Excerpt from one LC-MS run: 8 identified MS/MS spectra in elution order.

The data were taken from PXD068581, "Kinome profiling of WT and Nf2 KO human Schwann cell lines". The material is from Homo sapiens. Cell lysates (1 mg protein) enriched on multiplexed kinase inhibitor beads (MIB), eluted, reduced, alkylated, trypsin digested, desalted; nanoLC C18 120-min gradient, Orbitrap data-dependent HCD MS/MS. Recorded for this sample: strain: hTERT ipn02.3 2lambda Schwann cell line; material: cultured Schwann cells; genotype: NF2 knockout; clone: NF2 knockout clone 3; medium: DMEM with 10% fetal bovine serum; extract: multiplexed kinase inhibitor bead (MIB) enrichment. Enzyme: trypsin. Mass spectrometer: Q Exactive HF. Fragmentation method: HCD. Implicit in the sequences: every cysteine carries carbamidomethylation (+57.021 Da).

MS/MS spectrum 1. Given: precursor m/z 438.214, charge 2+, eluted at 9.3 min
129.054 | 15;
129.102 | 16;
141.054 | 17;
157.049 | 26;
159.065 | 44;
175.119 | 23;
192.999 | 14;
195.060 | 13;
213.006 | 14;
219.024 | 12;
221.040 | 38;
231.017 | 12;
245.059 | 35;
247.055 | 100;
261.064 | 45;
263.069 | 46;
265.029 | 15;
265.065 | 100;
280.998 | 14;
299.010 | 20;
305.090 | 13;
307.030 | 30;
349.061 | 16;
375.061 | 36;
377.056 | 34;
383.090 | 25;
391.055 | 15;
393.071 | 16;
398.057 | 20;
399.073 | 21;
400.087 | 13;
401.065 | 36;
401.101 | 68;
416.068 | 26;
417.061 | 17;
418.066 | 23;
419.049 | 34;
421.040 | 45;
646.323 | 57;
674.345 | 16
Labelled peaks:
175.119 → y1+
674.345 → y5+
Ranking:
  SNQELER [fairly high]
Modifications: none | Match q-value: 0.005 | Organism: Homo sapiens | Observed mass: 874.413 Da

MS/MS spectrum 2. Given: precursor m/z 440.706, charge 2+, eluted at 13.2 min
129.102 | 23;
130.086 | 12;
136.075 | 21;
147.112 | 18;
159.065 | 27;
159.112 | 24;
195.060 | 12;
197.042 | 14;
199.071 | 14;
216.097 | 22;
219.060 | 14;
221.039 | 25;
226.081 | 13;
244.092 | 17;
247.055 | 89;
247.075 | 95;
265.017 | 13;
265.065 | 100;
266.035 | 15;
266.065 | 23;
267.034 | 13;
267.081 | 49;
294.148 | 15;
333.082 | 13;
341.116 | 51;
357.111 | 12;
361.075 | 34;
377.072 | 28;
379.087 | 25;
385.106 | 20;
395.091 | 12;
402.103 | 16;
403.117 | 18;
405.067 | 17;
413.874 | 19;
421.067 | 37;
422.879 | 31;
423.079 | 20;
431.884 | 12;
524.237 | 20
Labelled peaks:
129.102 → y1-H2O+
130.086 → y1-NH3+
147.112 → y1+
216.097 → a2+
226.081 → b2-H2O+
244.092 → b2+
294.148 → y2+
524.237 → y4+
Ranking:
  NELTEM(ox)K [fairly high]
Modifications: oxidation on M6 | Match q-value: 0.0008 | Organism: Homo sapiens | Observed mass: 879.397 Da

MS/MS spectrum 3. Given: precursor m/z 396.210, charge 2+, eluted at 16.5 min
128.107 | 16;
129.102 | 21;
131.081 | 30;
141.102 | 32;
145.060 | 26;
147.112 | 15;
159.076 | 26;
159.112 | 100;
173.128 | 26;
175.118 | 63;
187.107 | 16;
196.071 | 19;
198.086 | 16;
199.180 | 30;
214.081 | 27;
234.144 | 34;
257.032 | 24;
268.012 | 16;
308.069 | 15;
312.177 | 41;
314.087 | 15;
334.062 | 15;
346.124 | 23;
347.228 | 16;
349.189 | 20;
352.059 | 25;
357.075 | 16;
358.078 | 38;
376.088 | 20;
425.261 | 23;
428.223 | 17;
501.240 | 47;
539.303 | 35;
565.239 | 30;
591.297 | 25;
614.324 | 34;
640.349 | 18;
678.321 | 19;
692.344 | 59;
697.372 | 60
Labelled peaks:
129.102 → y1-H2O+
147.112 → y1+
173.128 → a2+
234.144 → y2+
347.228 → y3+
591.297 → y5+
692.344 → y6+
Ranking:
  VTEDLSK [high]
Modifications: none | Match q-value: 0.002 | Organism: Homo sapiens | Observed mass: 790.405 Da
Likely interfering peptide: GSSVGTGTNLHR (3+), giving b2+ 145.060, y1+ 175.118, y2+ 312.177, y3+ 425.261, y4+ 539.303, y5+ 640.349, y6+ 697.372

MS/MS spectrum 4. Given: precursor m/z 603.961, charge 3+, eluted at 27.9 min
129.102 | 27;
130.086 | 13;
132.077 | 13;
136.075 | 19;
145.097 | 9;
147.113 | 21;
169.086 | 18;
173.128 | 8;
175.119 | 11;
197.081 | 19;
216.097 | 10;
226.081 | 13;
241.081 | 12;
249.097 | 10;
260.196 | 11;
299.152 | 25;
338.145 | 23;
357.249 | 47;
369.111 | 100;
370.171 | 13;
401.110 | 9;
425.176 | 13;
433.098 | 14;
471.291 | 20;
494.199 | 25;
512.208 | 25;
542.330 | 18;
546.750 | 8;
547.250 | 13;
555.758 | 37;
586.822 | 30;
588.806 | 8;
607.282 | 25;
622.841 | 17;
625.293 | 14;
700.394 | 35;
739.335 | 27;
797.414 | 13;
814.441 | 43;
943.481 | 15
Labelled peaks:
129.102 → y1-H2O+
130.086 → y1-NH3+
147.113 → y1+
260.196 → y2+
338.145 → b3+
357.249 → y3+
370.171 → b7++
425.176 → b4+
471.291 → y4+
494.199 → b5-H2O+
512.208 → b5+
542.330 → y5+
607.282 → b6-H2O+
625.293 → b6+
700.394 → y7+
739.335 → b7+
797.414 → y8-NH3+
814.441 → y8+
943.481 → y9+
Ranking:
  AEHSSINQENGTANPIK [high]
Modifications: none | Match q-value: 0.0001 | Organism: Homo sapiens | Observed mass: 1808.861 Da

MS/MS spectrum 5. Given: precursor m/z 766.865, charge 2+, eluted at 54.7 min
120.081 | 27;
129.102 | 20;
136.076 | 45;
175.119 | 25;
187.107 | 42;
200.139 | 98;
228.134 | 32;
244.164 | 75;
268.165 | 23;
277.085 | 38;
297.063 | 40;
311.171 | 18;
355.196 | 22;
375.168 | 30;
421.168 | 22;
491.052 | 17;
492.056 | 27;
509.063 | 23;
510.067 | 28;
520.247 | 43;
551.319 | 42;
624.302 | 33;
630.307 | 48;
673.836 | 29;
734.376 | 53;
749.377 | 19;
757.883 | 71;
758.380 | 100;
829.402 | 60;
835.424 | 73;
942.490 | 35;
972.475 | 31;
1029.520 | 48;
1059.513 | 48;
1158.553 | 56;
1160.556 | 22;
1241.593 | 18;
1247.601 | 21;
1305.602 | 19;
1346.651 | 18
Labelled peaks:
129.102 → y1-H2O+
200.139 → a2+
228.134 → b2+
244.164 → y2+
277.085 → internal M(ox)E
311.171 → b3-CH4SO+
355.196 → y3-H2O+
375.168 → b3+
630.307 → y6+
829.402 → y8+
942.490 → y9+
1029.520 → y10+
1158.553 → y11+
1241.593 → y12-CH4SO+
1305.602 → y12+
Ranking:
  NLM(ox)ESLAQGAEEPK [high]
Modifications: oxidation on M3 | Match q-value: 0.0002 | Organism: Homo sapiens | Observed mass: 1531.715 Da

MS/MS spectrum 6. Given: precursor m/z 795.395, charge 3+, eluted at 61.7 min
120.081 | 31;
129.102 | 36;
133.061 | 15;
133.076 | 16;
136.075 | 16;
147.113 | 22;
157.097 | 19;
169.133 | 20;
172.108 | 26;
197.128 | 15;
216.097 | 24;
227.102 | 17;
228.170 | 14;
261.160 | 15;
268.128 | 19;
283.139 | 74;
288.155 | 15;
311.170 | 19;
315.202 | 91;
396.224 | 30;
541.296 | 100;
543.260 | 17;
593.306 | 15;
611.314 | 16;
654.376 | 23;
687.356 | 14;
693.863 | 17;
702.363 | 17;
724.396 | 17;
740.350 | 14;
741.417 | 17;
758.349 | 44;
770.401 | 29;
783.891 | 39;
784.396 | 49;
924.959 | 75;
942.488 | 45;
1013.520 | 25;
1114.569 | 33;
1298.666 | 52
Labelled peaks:
129.102 → y1-H2O+
147.113 → y1+
283.139 → internal QPG
311.170 → b3-H2O+
315.202 → y3+
396.224 → internal PGQL
541.296 → y5+
543.260 → internal PGQLM(ox)
593.306 → b6-H2O+
611.314 → b6+
654.376 → y6+
724.396 → b7+
741.417 → y7+
942.488 → y9+
1013.520 → y10+
1114.569 → y11+
1298.666 → y13+
Ranking:
  LSQPGQLM(ox)SQPSTASNSLPEPAK [high]
Modifications: oxidation on M8 | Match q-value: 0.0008 | Organism: Homo sapiens | Observed mass: 2383.163 Da

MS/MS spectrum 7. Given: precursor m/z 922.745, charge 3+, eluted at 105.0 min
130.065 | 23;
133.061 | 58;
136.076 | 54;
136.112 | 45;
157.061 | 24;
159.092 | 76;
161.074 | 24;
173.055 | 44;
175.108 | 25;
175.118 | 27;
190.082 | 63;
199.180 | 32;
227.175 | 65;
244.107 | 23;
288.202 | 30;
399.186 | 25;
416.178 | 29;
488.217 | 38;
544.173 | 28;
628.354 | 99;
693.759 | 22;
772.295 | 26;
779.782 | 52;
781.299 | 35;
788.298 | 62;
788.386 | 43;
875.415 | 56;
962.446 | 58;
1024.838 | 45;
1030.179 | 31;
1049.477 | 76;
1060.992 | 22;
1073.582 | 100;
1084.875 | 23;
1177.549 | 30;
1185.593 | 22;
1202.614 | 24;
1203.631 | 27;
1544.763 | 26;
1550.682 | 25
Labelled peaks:
159.092 → immonium W
161.074 → a2+
175.118 → y1+
288.202 → y2+
399.186 → internal PTEA
488.217 → b5+
628.354 → y5+
788.386 → y6+
875.415 → y7+
962.446 → y8+
1049.477 → y9+
Ranking:
  GMEGLISPTEAMGNSNGASSSCPGWLR [fairly high]
Modifications: only the fixed ones | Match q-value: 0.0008 | Organism: Homo sapiens | Observed mass: 2765.213 Da

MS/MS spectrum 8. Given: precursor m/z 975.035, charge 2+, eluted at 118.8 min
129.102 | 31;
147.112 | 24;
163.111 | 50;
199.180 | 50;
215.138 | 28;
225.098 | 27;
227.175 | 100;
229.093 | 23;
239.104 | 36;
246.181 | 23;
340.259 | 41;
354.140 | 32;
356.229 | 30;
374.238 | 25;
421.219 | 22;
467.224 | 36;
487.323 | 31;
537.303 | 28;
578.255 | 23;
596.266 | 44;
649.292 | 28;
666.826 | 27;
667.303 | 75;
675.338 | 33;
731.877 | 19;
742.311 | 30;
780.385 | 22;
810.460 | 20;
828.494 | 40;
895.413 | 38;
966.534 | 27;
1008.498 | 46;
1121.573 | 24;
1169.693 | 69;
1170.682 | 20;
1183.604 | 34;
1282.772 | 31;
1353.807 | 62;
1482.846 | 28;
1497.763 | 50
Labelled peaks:
129.102 → y1-H2O+
147.112 → y1+
215.138 → a2+
225.098 → internal SH
229.093 → internal NN
246.181 → y2+
354.140 → internal SHE
356.229 → y3-H2O+
374.238 → y3+
467.224 → b4+
487.323 → y4+
578.255 → b5-H2O+
596.266 → b5+
649.292 → b6-H2O+
666.826 → b12-NH3++
667.303 → b6+
675.338 → b12++
731.877 → b13++
780.385 → b7+
810.460 → y14++
828.494 → y7+
895.413 → b8+
966.534 → prec-NH3++
1008.498 → b9+
1121.573 → b10+
1169.693 → y10+
1282.772 → y11+
1353.807 → y12+
1482.846 → y13+
Ranking:
  EISHEAIDLINNLLQVK [high]
Modifications: none | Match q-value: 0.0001 | Organism: Homo sapiens | Observed mass: 1948.055 Da
Likely interfering peptide: ILIIGGSIANFTNVAATFK (2+), giving b2+ 227.175, b3+ 340.259, y5+ 537.303, y11+ 1183.604, y15+ 1497.763